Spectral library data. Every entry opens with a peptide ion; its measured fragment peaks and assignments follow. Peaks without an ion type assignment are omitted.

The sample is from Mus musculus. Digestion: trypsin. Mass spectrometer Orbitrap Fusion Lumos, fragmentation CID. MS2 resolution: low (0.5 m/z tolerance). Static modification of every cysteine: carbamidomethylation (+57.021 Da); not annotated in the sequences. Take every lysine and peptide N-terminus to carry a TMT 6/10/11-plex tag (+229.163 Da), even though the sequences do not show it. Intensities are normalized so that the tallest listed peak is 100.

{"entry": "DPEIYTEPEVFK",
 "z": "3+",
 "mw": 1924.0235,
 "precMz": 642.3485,
 "m_z": [376.28, 377.25, 424.93, 465.90, 489.49, 523.39, 524.42, 530.51, 621.58, 622.44, 623.49, 652.30, 684.39, 685.43, 702.16, 751.51, 775.71, 847.47, 848.51, 849.55, 1077.60],
 "RelativeIntensity": [27, 6, 100, 23, 10, 52, 17, 54, 11, 16, 6, 4, 10, 6, 49, 3, 26, 8, 43, 25, 40],
 "label": ["y(1)+", "y(1)+ isotope", "y(5)++", "b(6)-H2O++", "y(6)++", "y(2)+", "y(2)+ isotope", "b(7)-H2O++", "y(8)++", "y(3)+", "y(3)+ isotope", "b(9)++", "b(4)+", "b(4)+ isotope", "b(10)++", "y(4)+", "b(11)++", "b(5)+", "y(5)+", "y(5)+ isotope", "b(7)+"]}
Assignment confidence: 99%

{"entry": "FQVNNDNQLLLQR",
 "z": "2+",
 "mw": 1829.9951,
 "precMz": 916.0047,
 "m_z": [377.25, 505.30, 529.33, 576.38, 604.38, 642.46, 718.38, 719.45, 770.50, 867.55, 884.53, 907.96, 930.45, 947.47, 999.54, 1113.67, 1189.61, 1227.63, 1302.73, 1326.71, 1437.77, 1454.76, 1656.88],
 "RelativeIntensity": [18, 29, 10, 10, 19, 9, 16, 9, 8, 11, 100, 50, 8, 73, 8, 10, 7, 22, 10, 11, 9, 11, 8],
 "label": ["b(1)+", "b(2)+", "y(4)+", "a(3)+", "b(3)+", "y(5)+", "b(4)+", "b(4)+ isotope", "y(6)+", "y(7)-NH3+", "y(7)+", "prec-NH3++", "b(6)-NH3+", "b(6)+", "y(8)+", "y(9)+", "b(8)+", "y(10)+", "b(9)+", "y(11)+", "y(12)-NH3+", "y(12)+", "b(12)+"]}
Assignment confidence: 99%

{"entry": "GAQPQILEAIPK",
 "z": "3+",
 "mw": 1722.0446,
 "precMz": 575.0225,
 "m_z": [376.33, 412.86, 469.43, 473.37, 474.32, 486.32, 533.99, 586.47, 587.45, 626.12, 657.43, 711.40, 824.51, 825.50, 1137.73, 1138.65],
 "RelativeIntensity": [3, 10, 21, 85, 14, 4, 56, 5, 1, 100, 3, 2, 11, 3, 2, 1],
 "label": ["y(1)+", "b(6)++", "b(7)++", "y(2)+", "y(2)+ isotope", "b(3)+", "b(8)++", "y(3)+", "y(3)+ isotope", "b(10)++", "y(4)+", "b(5)+", "b(6)+", "b(6)+ isotope", "b(9)+", "b(9)+ isotope"]}
Assignment confidence: 99%

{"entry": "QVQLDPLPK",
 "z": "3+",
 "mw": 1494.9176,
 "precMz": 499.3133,
 "m_z": [237.26, 330.24, 342.37, 349.83, 376.28, 399.68, 407.28, 455.73, 473.39, 474.48, 512.49, 585.32, 683.45, 684.39, 698.46, 813.50, 814.49, 1023.66],
 "RelativeIntensity": [22, 4, 31, 4, 13, 4, 14, 92, 100, 19, 11, 8, 10, 3, 5, 30, 8, 10],
 "label": ["y(2)++", "a(1)+", "y(4)++", "b(4)++", "y(1)+", "y(5)++", "b(5)++", "b(6)++", "y(2)+", "y(2)+ isotope", "b(7)++", "b(3)+", "y(4)+", "y(4)+ isotope", "b(4)+", "b(5)+", "b(5)+ isotope", "b(7)+"]}
Assignment confidence: 99%